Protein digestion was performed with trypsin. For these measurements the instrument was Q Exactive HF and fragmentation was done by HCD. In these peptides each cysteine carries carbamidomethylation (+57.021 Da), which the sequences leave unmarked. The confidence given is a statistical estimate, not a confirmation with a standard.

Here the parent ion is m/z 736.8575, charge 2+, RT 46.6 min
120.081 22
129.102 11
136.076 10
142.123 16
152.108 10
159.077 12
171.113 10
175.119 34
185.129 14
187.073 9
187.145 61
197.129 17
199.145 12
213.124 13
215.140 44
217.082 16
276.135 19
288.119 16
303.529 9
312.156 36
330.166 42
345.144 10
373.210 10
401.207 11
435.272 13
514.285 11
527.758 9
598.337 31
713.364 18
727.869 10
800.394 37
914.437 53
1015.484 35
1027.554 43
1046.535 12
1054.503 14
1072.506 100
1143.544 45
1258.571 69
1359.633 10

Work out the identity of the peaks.
y1 +R = 175.119, y3 +FL = 435.272, y4 +Y = 598.337, y5 +D = 713.364, y6 +S = 800.394, y7 +N = 914.437, y8 +T = 1015.484, y9 +G = 1072.506, y10 +A = 1143.544, y11 +D = 1258.571, b2 +LT = 215.140, b3 +D = 330.166, b4 +A = 401.207, y9-H2O = 1054.503, b2-H2O = 197.129, b3-H2O = 312.156, a2 = 187.145, a4 = 373.210, internal GT = 159.077, internal DA = 187.073, internal TD = 217.082, internal TDA = 288.119, internal TDAG = 345.144, imm. F = 120.081, imm. Y = 136.076

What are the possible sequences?
LTDAGTNSDYFLR, 99%

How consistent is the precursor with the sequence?
Expected m/z 736.8544; deviation +4.2 ppm.

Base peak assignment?
The peak at m/z 1072.506 is the ion y9, which here means the last 9 residues (GTNSDYFLR), charge 1+.